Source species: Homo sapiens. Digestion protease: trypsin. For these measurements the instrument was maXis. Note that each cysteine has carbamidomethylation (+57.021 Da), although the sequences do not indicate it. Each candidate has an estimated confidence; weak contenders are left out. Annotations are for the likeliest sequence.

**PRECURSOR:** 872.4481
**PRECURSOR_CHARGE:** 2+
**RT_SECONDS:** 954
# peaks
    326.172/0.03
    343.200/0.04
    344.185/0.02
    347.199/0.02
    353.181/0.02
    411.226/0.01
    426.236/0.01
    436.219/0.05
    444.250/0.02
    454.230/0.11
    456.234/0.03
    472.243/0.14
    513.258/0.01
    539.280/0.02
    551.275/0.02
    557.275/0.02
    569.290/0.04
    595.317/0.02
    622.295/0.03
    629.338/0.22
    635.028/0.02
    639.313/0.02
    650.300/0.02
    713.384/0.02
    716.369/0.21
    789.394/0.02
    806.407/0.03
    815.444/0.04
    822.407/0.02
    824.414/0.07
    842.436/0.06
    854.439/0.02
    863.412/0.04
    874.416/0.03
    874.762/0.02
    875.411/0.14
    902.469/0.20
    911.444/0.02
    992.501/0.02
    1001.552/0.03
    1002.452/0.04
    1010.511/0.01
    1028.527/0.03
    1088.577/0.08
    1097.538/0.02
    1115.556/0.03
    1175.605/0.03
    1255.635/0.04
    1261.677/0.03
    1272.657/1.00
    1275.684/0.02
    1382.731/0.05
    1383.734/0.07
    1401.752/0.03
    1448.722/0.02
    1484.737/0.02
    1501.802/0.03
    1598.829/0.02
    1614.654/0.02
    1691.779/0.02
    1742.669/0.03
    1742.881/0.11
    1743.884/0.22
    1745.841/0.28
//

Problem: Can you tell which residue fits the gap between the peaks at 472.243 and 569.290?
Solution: The residue matching the gap of 97.047 is proline (P), residue mass 97.053.

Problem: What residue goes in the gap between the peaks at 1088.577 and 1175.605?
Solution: Peak-to-peak difference 87.028; matches serine (S), residue mass 87.032.

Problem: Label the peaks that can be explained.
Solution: 347.199 y(3) +TAR, 629.338 y(6) +PGQ, 716.369 y(7) +S, 815.444 y(8) +V, 902.469 y(9) +S, 1001.552 y(10) +V, 1088.577 y(11) +S, 1175.605 y(12) +S, 1272.657 y(13) +P, 344.185 b(3) +ELT, 472.243 b(4) +Q, 569.290 b(5) +P, 842.436 b(8) +SSV, 1028.527 b(10) +SV, 1115.556 b(11) +S, 1255.635 y(13)-NH3, 1484.737 y(15)-NH3, 326.172 b(3)-H2O, 454.230 b(4)-H2O, 551.275 b(5)-H2O, 824.414 b(8)-H2O, 911.444 b(9)-H2O, 1010.511 b(10)-H2O, 1097.538 b(11)-H2O, 1743.884 precursor, 343.200 internal-LTQ

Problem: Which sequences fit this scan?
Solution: ELTQPSSVSVSPGQTAR (0.99)

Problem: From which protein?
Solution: Immunoglobulin lambda variable 3-27 (IGLV3-27, P01718), residues 22 to 38.

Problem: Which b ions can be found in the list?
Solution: b3, b4, b5, b8, b10 and b11.

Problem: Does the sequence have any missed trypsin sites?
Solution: No site was missed.

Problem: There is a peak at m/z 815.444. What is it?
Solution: Assignment for m/z 815.444: y(8), i.e. the last 8 residues (VSPGQTAR), charge 1+.